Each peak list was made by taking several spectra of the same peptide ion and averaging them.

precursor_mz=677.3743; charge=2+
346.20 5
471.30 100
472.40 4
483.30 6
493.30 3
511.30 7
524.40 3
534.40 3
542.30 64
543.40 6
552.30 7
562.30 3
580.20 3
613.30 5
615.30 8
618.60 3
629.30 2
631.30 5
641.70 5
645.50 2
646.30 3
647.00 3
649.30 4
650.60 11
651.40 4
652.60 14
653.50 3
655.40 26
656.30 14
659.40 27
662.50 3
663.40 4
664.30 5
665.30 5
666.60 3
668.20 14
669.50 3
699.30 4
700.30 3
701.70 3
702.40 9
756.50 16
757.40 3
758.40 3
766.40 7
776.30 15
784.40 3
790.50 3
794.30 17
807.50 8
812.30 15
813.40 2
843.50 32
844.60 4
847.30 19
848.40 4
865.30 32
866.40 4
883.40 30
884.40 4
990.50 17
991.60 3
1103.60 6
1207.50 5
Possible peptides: {"YSLFSTLAPNLK": 0.99}
Theoretical neutral mass: 1352.7340 Da
Matched intensity: 63%
Cleavages seen: 7 of 11
Protein match: Eukaryotic translation initiation factor 3 subunit M (eif3m, Q09722)
Protein positions: 146-157
Protein's organism: Schizosaccharomyces pombe
Explained peaks: y4+ 471.30, y5+ 542.30, y8+ 843.50, b8+ 883.40, y6+ 655.40, y9+ 990.50, b7-H2O+ 794.30, y7+ 756.50, b7+ 812.30, p-H2O++ 668.20, y6+ isotope 656.30, y10++ 552.30, b4+ 511.30, a4+ 483.30, y10+ 1103.60, y5+ isotope 543.40, b3-H2O+ 346.20, y4+ isotope 472.40, b6+ 699.30, b8+ isotope 884.40, y8+ isotope 844.60, b4-H2O+ 493.30, b5-H2O+ 580.20, y9+ isotope 991.60, y7+ isotope 757.40, a7+ 784.40, b7+ isotope 813.40

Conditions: Species: Schizosaccharomyces pombe. Precursor fragmentation: CID. MS2 resolution: low (0.5 m/z tolerance).